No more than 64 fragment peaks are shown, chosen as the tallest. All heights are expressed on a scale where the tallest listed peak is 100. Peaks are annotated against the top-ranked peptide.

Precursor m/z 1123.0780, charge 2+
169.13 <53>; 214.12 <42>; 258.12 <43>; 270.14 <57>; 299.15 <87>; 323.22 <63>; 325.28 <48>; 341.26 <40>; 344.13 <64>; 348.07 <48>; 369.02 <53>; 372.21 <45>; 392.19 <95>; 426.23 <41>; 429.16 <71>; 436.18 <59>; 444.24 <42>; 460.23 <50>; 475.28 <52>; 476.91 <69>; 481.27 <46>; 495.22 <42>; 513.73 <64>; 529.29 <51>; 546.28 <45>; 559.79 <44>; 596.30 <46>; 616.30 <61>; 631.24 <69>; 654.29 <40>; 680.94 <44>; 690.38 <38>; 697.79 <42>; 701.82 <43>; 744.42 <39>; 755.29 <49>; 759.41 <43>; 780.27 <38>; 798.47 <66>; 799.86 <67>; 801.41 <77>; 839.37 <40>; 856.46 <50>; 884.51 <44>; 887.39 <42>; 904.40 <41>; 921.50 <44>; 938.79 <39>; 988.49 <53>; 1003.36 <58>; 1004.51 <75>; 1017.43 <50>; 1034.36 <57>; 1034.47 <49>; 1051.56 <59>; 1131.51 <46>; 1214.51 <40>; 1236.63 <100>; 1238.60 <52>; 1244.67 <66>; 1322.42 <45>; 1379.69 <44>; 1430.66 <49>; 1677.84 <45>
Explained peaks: y7 856.46; y10 1236.63; b2 214.12; b7 759.41
Top candidate: NVMLLSTIHHDQPMKPLDR
Certainty: low
Other candidates: none

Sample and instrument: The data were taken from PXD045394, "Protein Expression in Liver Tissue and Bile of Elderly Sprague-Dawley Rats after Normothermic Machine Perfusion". The origin of the sample is Rattus norvegicus. The study asks how donor age affects liver graft quality during normothermic ex vivo machine perfusion. Livers from 3- and 12-month-old rats were either perfused for 6 hours at 37 °C or kept in static cold storage as reference (6 per group). Liver tissue and bile after perfusion were analysed by label-free proteomics. Sample conditions: strain: Sprague-Dawley; material: liver tissue. Proteins were subjected to digestion with trypsin. Instrument = impact II.